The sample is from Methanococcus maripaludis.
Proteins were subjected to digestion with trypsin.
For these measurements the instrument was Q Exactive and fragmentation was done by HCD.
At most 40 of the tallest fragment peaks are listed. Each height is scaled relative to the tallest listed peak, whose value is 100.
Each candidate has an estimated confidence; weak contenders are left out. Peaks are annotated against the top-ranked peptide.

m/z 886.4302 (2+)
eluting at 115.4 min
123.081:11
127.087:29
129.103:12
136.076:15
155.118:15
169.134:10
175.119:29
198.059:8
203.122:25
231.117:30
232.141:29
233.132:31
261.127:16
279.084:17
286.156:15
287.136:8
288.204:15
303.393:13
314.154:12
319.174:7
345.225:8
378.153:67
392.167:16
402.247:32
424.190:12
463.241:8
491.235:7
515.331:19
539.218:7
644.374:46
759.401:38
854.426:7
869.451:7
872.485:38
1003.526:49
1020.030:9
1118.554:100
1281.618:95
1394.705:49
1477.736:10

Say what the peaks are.
175.119 -> y1 +R, 232.141 -> y2 +G, 345.225 -> y3 +I, 402.247 -> y4 +G, 515.331 -> y5 +L, 644.374 -> y6 +E, 759.401 -> y7 +D, 872.485 -> y8 +L, 1003.526 -> y9 +M, 1118.554 -> y10 +D, 1281.618 -> y11 +Y, 1394.705 -> y12 +L, 231.117 -> b2 +VM, 378.153 -> b3 +M[+15.9949], 491.235 -> b4 +L, 1477.736 -> y13-CH4SO, 314.154 -> b3-CH4SO, 203.122 -> a2, 463.241 -> a4, 854.426 -> prec-CH4SO^2, 233.132 -> internal M[+15.9949]L-CO, 261.127 -> internal M[+15.9949]L, 279.084 -> internal MM[+15.9949], 392.167 -> internal MM[+15.9949]L, 424.190 -> internal M[+15.9949]LY, 539.218 -> internal M[+15.9949]LYD, 136.076 -> imm(Y)

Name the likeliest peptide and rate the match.
VMM[+15.9949]LYDMLDELGIGR (very high, 99%)

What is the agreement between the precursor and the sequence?
The expected m/z is 886.4250, making the error +5.9 ppm.